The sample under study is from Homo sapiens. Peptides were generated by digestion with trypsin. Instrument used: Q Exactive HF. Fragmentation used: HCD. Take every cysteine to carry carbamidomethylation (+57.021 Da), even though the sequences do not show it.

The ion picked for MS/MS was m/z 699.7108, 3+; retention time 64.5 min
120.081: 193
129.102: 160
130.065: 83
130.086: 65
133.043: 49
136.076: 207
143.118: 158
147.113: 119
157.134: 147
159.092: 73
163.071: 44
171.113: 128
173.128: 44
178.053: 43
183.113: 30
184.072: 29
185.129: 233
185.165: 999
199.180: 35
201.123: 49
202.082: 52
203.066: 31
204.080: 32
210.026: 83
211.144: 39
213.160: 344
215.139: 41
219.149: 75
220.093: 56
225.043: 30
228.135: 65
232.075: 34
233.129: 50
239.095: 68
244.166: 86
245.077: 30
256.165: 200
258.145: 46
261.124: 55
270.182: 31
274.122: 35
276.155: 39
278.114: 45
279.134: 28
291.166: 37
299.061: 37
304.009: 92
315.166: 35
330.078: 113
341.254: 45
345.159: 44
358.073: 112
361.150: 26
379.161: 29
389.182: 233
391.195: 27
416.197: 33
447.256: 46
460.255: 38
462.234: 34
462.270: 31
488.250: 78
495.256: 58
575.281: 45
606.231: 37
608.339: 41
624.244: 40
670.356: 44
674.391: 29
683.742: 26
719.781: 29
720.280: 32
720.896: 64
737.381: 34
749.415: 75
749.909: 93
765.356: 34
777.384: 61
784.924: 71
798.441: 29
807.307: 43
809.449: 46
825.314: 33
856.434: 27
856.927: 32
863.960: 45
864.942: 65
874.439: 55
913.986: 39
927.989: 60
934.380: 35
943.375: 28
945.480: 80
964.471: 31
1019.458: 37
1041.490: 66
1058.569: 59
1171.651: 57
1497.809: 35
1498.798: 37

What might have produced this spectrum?
IAAICAGPTALLAHEIGFGSK
P(correct): 0.99

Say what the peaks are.
m/z 120.081: imm F
m/z 129.102: y1-H2O
m/z 130.086: y1-NH3
m/z 133.043: imm C(cam)
m/z 147.113: y1
m/z 157.134: a2
m/z 185.129: b2
m/z 256.165: b3
m/z 291.166: y3
m/z 345.159: int. AIC
m/z 416.197: int. AAIC
m/z 495.256: y5
m/z 608.339: y6
m/z 720.896: y14^2+
m/z 737.381: y7
m/z 784.924: y16^2+
m/z 856.434: y8-H2O
m/z 864.942: y17^2+
m/z 874.439: y8
m/z 945.480: y9
m/z 1058.569: y10
m/z 1171.651: y11
m/z 1497.809: y15